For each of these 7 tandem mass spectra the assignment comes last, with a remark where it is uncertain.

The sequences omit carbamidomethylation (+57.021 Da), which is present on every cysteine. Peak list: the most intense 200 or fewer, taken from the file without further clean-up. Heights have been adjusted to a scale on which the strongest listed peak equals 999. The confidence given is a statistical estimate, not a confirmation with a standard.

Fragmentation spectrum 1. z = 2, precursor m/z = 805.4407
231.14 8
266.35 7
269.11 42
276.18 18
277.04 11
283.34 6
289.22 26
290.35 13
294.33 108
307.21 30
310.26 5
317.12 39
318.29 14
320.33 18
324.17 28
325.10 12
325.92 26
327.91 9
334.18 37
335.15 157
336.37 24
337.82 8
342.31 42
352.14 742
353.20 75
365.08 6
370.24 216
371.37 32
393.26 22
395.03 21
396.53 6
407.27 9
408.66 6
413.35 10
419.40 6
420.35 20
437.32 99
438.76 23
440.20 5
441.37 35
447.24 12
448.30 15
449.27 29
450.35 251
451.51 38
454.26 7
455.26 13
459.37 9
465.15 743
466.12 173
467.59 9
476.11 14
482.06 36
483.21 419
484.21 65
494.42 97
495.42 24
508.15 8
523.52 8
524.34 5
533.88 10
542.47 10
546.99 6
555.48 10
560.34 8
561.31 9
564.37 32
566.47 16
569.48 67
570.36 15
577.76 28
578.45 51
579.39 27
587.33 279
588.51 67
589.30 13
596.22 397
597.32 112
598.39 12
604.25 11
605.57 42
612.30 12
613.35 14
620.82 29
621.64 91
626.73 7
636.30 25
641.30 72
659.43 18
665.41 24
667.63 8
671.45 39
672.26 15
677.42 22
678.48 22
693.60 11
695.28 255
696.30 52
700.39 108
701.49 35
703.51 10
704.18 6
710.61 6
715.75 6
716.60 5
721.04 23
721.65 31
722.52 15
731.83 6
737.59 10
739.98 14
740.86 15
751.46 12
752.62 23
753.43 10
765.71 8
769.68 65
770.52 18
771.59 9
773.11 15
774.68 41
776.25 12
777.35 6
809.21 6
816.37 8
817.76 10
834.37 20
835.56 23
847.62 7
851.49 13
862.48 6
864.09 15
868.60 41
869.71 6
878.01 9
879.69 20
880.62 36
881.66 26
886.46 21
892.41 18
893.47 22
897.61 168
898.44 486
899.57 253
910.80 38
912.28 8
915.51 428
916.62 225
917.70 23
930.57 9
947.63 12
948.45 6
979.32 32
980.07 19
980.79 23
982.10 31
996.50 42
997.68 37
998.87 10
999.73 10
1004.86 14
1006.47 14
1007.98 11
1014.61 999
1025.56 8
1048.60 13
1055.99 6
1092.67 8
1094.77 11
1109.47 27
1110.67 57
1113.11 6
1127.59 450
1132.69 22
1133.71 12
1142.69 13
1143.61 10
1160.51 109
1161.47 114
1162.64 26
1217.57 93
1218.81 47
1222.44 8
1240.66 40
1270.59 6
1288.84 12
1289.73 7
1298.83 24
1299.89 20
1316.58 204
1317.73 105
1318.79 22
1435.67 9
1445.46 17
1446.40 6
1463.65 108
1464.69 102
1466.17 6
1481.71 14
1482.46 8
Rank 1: ASPNLLGKGAPSPWSK, firm
Explained peaks: 352.14 is b4-H2O, 370.24 is b4, 371.37 is b4 isotope, 465.15 is b5-H2O, 483.21 is b5, 484.21 is b5 isotope, 596.22 is b6, 597.32 is b6 isotope, 636.30 is b7-NH3, 996.50 is y10-H2O, 1014.61 is y10, 1127.59 is y11, 1240.66 is y12, 1463.65 is b15, 1464.69 is b15 isotope

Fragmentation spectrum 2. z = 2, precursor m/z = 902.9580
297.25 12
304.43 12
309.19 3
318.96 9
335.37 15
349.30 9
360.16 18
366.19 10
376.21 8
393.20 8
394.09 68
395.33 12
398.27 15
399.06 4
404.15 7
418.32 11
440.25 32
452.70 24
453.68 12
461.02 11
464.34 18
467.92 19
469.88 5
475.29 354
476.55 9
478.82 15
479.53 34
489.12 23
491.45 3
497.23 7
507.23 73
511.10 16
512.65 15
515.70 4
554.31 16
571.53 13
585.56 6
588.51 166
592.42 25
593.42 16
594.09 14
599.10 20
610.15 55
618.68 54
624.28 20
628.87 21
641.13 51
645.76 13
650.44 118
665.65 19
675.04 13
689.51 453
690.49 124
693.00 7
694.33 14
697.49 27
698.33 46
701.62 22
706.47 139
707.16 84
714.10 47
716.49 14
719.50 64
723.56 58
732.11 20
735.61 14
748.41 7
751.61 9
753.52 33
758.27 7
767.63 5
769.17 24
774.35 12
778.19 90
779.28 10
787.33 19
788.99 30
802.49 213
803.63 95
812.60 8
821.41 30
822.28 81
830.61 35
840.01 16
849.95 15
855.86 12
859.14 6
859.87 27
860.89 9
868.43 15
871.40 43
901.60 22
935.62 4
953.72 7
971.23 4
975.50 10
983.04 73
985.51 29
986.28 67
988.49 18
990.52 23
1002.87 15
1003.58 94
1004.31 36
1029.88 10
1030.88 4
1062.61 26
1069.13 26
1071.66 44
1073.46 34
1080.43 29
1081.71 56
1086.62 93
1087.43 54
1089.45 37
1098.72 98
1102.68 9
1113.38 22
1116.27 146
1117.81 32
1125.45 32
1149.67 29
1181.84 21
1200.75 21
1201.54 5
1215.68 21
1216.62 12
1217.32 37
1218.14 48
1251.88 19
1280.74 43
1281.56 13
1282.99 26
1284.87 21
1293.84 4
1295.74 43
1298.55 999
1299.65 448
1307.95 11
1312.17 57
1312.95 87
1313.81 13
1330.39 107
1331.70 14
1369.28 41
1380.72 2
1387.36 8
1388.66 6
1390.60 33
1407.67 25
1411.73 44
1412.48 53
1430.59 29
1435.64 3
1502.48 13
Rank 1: SM(ox)AKPEELDSLIGDKR, tentative
Explained peaks: 475.29 is y4, 588.51 is y5, 701.62 is y6, 1086.62 is b10-H2O, 1330.39 is b12

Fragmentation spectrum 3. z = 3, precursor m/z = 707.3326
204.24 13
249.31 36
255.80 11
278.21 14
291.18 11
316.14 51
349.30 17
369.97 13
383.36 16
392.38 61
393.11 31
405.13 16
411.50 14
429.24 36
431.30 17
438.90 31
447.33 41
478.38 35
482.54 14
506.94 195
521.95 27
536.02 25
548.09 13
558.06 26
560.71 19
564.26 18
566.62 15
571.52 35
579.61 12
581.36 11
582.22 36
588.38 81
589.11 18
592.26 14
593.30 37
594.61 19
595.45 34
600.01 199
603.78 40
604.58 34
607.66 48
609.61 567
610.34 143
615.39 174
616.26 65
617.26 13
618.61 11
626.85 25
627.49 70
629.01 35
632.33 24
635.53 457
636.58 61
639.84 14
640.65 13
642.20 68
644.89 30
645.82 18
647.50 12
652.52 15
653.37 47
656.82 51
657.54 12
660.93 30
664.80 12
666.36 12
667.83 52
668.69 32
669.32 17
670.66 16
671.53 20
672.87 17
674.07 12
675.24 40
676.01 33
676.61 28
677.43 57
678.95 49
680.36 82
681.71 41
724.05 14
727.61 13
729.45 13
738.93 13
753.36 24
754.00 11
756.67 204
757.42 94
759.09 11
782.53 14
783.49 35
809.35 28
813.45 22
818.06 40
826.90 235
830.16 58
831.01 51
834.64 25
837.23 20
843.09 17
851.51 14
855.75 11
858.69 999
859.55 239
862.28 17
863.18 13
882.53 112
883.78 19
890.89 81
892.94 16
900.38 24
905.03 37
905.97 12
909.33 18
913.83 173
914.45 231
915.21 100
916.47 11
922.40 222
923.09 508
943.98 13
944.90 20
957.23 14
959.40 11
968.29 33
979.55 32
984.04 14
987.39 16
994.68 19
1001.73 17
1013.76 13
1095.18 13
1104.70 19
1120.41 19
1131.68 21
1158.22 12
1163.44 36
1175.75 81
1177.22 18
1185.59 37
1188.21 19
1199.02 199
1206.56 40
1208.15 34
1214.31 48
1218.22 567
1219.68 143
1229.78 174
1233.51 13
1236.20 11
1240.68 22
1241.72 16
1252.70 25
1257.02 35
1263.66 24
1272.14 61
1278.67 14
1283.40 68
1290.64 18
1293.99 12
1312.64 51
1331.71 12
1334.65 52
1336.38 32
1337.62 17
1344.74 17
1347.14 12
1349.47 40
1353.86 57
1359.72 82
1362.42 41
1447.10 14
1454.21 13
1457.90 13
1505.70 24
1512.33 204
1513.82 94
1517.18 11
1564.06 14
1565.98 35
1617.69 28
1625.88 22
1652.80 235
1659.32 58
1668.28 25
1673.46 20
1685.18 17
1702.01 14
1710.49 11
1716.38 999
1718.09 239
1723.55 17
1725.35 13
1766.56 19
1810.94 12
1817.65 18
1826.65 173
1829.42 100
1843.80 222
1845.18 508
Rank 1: YLQGM(ox)LEAGEGGDRPGSGGPR, firm
Explained peaks: 249.31 is a2, 478.38 is y10++, 506.94 is y11++, 571.52 is y12++, 600.01 is y13++, 609.61 is b5 or y19-H2O+++, 610.34 is y7-NH3, 615.39 is y19+++, 627.49 is y7, 635.53 is y14++, 756.67 is y16++, 783.49 is y8, 830.16 is y17++, 858.69 is y18++, 913.83 is y19-H2O++, 922.40 is b8 or y19++, 979.55 is b9, 1843.80 is y19

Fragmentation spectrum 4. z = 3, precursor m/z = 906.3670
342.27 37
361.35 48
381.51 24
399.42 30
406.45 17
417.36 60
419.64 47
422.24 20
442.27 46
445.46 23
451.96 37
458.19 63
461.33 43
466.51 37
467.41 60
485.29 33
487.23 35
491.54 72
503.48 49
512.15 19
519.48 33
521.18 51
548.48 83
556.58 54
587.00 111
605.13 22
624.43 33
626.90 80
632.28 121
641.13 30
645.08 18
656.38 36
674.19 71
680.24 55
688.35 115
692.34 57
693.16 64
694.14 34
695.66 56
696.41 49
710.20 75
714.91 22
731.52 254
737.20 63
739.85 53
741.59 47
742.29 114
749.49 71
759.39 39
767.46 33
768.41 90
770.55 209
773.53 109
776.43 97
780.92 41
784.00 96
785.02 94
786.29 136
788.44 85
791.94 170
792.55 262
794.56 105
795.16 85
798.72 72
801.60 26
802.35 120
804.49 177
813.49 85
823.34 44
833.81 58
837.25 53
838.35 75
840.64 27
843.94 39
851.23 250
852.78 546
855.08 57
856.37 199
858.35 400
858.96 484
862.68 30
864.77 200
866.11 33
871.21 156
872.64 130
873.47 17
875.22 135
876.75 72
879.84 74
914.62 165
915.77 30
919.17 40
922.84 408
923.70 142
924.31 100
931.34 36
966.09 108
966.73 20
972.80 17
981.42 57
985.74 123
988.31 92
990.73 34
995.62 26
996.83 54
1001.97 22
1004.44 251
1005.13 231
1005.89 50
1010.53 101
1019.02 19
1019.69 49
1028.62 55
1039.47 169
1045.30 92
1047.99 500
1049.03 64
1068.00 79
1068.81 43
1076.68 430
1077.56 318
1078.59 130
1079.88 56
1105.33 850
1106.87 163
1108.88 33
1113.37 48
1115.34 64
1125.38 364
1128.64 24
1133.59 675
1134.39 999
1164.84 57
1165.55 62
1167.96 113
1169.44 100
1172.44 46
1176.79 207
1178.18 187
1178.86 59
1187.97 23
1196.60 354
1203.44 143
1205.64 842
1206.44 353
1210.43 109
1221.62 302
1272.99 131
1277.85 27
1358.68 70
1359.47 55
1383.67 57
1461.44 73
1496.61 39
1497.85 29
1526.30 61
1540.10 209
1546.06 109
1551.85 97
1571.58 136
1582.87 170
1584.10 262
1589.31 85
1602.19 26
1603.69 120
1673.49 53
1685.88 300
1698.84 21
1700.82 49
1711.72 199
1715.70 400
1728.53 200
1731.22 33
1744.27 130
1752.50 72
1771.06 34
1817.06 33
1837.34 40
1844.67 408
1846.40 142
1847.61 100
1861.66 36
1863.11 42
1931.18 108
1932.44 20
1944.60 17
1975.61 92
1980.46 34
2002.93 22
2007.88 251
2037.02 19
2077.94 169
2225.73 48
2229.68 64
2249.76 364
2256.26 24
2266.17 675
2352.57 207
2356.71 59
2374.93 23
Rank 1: (ac)-MTTGDCCHLPGSLCDCSSSPAFSK, good
Explained peaks: 1133.59 is b20++, 1169.44 is b21++, 1272.99 is y23++, 1358.68 is y12

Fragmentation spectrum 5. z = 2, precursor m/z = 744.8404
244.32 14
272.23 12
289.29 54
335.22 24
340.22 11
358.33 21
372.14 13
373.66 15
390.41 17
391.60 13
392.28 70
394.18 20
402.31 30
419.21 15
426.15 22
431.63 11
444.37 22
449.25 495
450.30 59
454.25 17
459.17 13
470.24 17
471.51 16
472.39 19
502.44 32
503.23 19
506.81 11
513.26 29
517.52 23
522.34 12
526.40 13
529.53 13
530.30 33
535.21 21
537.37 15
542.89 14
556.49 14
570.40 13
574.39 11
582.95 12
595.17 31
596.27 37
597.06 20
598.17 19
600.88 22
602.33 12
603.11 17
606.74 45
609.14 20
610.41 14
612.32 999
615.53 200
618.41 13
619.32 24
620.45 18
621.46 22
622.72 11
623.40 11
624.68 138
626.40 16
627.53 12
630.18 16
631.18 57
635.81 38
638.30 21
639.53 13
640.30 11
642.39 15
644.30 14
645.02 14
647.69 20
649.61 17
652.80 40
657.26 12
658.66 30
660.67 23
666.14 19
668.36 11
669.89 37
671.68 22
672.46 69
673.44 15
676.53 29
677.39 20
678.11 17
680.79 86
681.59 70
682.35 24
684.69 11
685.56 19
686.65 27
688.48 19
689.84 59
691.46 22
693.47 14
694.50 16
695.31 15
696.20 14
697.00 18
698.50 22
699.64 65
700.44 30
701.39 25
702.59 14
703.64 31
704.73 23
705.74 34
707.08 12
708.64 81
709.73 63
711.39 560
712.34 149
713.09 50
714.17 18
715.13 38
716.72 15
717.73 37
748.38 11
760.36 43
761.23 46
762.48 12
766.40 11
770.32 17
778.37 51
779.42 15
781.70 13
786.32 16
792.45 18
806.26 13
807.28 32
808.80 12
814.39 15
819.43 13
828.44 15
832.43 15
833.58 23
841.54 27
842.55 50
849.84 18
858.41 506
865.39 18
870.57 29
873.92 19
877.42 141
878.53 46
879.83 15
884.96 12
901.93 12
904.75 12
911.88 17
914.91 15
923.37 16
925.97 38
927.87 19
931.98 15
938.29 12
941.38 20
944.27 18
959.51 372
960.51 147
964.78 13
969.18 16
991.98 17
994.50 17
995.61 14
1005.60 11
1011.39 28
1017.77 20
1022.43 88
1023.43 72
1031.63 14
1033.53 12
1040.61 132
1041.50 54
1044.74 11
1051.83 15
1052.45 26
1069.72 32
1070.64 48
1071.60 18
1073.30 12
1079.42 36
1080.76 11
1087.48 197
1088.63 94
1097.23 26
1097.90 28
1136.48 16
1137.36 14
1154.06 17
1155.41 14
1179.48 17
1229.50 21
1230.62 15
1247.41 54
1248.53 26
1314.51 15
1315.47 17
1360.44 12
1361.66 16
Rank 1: NWASGDPATSETPR, tentative
Explained peaks: 631.18 is b6, 761.23 is y7, 858.41 is y8

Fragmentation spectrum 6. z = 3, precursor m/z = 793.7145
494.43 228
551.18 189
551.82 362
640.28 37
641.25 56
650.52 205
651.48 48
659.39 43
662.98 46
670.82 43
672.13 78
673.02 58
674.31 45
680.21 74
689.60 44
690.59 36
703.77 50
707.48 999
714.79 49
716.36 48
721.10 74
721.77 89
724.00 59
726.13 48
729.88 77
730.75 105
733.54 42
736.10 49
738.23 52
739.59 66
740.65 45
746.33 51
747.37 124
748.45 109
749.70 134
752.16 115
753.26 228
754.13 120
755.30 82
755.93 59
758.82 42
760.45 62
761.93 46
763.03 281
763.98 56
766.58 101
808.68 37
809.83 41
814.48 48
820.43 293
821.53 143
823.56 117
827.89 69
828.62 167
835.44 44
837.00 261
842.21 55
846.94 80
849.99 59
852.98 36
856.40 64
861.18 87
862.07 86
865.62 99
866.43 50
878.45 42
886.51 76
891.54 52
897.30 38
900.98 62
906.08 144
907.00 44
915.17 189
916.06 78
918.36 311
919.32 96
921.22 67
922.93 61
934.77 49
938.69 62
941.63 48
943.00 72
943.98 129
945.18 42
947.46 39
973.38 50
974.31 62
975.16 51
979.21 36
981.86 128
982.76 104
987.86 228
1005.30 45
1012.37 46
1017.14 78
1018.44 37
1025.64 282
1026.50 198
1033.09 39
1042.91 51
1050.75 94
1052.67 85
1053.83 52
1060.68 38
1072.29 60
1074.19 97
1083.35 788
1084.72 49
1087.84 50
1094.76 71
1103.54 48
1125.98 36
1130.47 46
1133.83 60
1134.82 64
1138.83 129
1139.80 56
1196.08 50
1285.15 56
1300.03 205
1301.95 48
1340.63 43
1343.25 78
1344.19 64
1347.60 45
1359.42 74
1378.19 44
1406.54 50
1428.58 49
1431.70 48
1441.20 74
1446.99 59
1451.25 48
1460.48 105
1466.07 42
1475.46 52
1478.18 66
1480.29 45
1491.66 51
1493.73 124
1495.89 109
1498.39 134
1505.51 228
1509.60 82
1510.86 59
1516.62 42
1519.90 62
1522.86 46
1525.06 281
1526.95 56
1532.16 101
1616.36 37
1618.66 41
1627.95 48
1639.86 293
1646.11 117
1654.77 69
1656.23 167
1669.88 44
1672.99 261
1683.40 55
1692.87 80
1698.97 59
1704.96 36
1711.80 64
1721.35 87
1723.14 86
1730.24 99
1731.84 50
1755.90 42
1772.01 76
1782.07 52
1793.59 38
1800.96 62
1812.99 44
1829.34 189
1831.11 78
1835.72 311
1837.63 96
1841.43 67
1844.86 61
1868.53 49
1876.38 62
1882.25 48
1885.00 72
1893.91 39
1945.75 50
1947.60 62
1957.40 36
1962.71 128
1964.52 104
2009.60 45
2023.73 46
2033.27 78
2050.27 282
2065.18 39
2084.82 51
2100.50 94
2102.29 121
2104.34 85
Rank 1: LTDSQNFDEYM(ox)KALGVGFATR, firm
Explained peaks: 494.43 is y4, 650.52 is y6, 651.48 is y6 isotope, 659.39 is b6, 707.48 is y7, 820.43 is y8, 821.53 is y8 isotope, 837.00 is b14++, 861.18 is y15++, 865.62 is b15++, 906.08 is b16-H2O++, 915.17 is b16++, 918.36 is y16++, 1025.64 is y18++, 1050.75 is b9, 1052.67 is b19++, 1074.19 is y19-H2O++, 1083.35 is y19++, 1672.99 is b14, 2050.27 is y18

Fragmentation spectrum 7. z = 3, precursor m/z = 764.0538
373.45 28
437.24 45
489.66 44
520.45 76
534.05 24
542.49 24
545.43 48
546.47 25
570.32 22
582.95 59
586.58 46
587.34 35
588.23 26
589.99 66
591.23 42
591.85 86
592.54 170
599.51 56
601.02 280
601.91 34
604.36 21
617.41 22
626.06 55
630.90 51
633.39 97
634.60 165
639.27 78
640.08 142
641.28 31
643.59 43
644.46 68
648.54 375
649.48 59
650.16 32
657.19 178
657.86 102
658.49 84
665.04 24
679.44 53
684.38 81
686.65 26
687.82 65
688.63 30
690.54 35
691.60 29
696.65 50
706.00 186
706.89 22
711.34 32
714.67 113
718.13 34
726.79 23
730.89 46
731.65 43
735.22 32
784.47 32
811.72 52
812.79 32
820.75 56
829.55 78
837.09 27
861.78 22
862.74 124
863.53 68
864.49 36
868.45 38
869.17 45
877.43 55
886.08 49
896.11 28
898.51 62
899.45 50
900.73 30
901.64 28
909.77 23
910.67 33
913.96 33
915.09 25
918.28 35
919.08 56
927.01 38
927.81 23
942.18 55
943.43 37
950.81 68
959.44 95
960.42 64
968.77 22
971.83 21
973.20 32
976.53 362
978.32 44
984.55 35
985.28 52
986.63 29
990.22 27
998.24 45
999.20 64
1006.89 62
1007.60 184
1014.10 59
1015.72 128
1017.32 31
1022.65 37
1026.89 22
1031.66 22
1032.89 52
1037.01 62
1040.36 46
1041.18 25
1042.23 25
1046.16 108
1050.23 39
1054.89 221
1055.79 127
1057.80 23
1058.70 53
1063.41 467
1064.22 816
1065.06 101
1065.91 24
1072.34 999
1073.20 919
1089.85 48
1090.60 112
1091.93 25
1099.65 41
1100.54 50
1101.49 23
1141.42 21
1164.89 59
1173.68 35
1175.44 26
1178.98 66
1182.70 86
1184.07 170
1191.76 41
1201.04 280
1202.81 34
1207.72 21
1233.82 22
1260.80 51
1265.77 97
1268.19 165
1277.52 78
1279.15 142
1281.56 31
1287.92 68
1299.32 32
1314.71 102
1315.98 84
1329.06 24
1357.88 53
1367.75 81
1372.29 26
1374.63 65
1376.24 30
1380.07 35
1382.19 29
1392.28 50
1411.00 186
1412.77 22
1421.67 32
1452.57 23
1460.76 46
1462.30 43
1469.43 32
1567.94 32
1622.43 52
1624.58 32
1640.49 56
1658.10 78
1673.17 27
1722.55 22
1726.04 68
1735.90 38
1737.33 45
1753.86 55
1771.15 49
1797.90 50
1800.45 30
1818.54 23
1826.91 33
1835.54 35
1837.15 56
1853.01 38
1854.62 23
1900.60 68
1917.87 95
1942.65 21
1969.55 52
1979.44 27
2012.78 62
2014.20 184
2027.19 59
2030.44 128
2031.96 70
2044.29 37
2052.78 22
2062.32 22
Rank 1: (ac)-M(ox)AELDQLPDESSSAKALVSLK, tentative
Explained peaks: 591.85 is b10-H2O++, 601.02 is b10++, 634.60 is y18+++, 829.55 is y8, 1015.72 is y19++, 1063.41 is b20-H2O++, 1072.34 is b20++, 1090.60 is y11, 1374.63 is b12

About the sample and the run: Taxonomy: Mus musculus. Proteolysis: trypsin. Fragment tolerance: 0.5 m/z.